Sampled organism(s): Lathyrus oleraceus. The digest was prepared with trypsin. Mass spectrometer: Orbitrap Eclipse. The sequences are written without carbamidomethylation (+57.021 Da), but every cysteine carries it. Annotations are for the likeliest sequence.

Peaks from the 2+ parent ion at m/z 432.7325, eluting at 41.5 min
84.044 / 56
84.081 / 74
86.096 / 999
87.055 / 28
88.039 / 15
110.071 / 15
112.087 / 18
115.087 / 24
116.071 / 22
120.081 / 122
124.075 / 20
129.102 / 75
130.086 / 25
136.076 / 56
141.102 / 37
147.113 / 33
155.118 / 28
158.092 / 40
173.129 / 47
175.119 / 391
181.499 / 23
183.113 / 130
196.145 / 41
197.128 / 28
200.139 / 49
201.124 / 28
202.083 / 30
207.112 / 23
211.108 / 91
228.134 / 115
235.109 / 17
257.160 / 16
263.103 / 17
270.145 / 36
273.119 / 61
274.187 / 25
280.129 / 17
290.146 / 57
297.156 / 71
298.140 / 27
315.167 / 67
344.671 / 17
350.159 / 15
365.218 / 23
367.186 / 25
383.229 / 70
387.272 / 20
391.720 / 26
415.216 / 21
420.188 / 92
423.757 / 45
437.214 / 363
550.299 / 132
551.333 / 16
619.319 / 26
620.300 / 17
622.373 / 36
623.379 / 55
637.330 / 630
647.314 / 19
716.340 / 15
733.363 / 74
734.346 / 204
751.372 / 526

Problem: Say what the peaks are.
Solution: y1 at 175.119, y2 at 290.146, y3 at 437.214, y4 at 550.299, y5 at 637.330, y6 at 751.372, b2 at 228.134, b3 at 315.167, y1-NH3 at 158.092, y2-NH3 at 273.119, y3-NH3 at 420.188, y5-H2O at 619.319, y5-NH3 at 620.300, y6-H2O at 733.363, y6-NH3 at 734.346, y6-H2O++ at 367.186, b2-NH3 at 211.108, b3-H2O at 297.156, b3-NH3 at 298.140, a2 at 200.139, internal-SL-CO at 173.129, internal-SL-H2O at 183.113, internal-SL at 201.124, internal-NS at 202.083, internal-FD-CO at 235.109, internal-FD at 263.103, imm L/I at 86.096, imm N at 87.055, imm D at 88.039, imm R-NH3 at 112.087, imm F at 120.081

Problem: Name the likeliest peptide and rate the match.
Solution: INSLFDR, probability 99%

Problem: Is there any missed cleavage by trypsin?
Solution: No missed cleavages.

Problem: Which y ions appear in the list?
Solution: y1, y2, y3, y4, y5 and y6.

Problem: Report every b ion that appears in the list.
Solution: b2 and b3.